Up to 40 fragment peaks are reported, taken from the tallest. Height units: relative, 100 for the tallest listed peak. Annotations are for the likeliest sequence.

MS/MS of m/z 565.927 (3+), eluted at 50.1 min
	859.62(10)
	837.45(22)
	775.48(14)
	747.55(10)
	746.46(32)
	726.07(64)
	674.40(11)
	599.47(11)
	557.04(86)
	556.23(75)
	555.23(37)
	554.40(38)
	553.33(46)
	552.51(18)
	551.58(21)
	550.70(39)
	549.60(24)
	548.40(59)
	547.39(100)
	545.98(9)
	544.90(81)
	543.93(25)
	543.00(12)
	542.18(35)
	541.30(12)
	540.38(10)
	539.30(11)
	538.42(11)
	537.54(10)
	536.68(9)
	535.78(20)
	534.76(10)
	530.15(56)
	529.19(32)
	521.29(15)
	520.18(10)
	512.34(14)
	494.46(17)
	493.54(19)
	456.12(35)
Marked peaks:
- 726.07: b12(2+)
- 746.46: y6
- 837.45: b7
- 512.34: y4
- 775.48: b13(2+)
- 599.47: y5
- 674.40: b6
- 859.62: y7
- 747.55: y6+i
Top hit: HAM(+15.99)TGC(+57.02)YLFSHEVK - 90%
Chemical formula: C74H110N20O22S2
Calculated monoisotopic mass: 1694.7545 Da
Cleavages seen: 7 of 13
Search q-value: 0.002
Protein match: Dolichyl-phosphate-mannose--protein mannosyltransferase 1 (PMT1, P33775)
Residues: 472-485
Protein's organism: Saccharomyces cerevisiae
Measured neutral mass: 1694.759 Da
Residues the ladder does not order: H1-C6, H11-E12

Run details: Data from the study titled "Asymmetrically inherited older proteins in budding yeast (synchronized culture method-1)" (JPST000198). Species of origin: Saccharomyces cerevisiae. Recorded for this sample: material: mother cells; treatment: alpha-factor synchronization; time: one cell cycle after G1 release; fraction: fraction 15. Digested with trypsin. Acquired on LTQ Orbitrap. Fragment masses are of low resolution, good to about 0.5 m/z.